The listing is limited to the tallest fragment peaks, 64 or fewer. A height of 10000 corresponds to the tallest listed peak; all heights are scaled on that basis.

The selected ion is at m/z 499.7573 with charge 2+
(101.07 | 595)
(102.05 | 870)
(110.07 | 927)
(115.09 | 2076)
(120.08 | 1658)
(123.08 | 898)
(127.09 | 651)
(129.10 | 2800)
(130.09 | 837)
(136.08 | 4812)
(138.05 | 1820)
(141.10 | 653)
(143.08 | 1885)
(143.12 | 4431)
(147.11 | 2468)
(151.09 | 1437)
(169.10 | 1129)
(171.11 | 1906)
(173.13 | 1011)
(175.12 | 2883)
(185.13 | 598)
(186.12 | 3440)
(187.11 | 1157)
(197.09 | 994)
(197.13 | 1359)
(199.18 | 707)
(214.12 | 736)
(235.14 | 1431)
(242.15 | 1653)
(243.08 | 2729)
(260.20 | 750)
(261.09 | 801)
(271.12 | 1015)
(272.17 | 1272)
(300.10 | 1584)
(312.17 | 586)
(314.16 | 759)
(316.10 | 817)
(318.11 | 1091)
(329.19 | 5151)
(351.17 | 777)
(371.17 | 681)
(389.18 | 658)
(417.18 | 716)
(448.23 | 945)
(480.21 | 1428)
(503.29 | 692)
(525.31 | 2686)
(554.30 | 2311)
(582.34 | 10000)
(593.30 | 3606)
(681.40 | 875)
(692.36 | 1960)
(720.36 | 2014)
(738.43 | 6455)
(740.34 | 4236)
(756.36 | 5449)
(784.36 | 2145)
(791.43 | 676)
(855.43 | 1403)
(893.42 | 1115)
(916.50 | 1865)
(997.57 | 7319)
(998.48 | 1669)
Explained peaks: [(175.12, "y1 +R"), (329.19, "y3 +PG"), (525.31, "y5 +PV"), (582.34, "y6 +G"), (681.40, "y7 +V"), (738.43, "y8 +G"), (261.09, "b2 +(+42.01)-AM(+15.99)"), (318.11, "b3 +G"), (417.18, "b4 +V"), (312.17, "y3-NH3"), (197.09, "b2-CH4SO"), (243.08, "b2-H2O"), (300.10, "b3-H2O"), (389.18, "a4"), (214.12, "internal GVG")]
Best match: (+42.01)-AM(+15.99)GVGPVPGR (85%)
Modifications: acetylation on the N-terminus and oxidation on M2
Chemical formula: C42H71N13O13S
Theoretical neutral mass: 997.5015 Da
Share of listed intensity explained: 30%
Cleavages seen: 6 of 9
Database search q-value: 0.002
Neutral mass: 997.500 Da
Likely also present: AAVYLEM(+15.99)GK, charge 2, m/z 499.25; its peaks: b2 143.08, y1 147.11, b3 242.15, y3 351.17, y4 480.21, y5 593.30, y6 756.36, y7 855.43

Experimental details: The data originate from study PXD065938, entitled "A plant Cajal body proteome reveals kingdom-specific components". Derived from Nicotiana benthamiana. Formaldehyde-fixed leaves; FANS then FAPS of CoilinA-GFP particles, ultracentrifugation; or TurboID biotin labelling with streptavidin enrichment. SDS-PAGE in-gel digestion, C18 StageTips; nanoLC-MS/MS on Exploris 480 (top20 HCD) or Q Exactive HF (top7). Recorded for this sample: material: leaf nuclear fractions and isolated Cajal bodies; extract: fluorescence-activated sorted nuclei and particles, crosslink reversed; method: label-free, Orbitrap Exploris 480, top20 HCD; pooled peak list. The proteins had been digested by trypsin. Fragment m/z values are singly charged equivalents where a charge could be assigned, and as recorded otherwise.